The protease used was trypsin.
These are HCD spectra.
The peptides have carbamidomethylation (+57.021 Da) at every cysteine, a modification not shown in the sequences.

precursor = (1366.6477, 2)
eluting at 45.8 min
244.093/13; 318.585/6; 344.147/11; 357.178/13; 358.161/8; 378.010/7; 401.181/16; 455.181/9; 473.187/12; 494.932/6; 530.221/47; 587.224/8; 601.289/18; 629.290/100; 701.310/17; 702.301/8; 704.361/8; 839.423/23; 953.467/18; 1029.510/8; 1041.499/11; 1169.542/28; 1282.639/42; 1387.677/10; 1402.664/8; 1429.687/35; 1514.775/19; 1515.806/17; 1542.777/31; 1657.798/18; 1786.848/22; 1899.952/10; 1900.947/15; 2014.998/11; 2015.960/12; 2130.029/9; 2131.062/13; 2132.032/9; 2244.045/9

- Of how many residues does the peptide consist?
  23 residues in total.

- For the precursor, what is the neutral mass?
  The m/z less the proton mass (1.00728), all multiplied by 2, is 2731.281 Da.

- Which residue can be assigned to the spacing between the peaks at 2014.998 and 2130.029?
  They sit 115.031 apart, and that matches aspartate (D) (residue mass 115.027).

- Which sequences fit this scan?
  REDEVPINSELFIDELDDLDQLD (very strong)

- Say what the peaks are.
    244.093 int. DQ
  344.147 int. DEV
  357.178 y3-18
  358.161 y3-17
  401.181 b3
  473.187 y4-17
  530.221 b4
  629.290 b5
  701.310 y6-17
  839.423 b7
  953.467 b8
  1169.542 b10
  1282.639 b11
  1429.687 b12
  1542.777 b13
  1657.798 b14
  1786.848 b15
  1899.952 b16
  1900.947 b16 13C
  2014.998 b17
  2130.029 b18

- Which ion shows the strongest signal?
  The peak at m/z 629.290 belongs to b5, i.e. the first 5 residues (REDEV), charge 1+.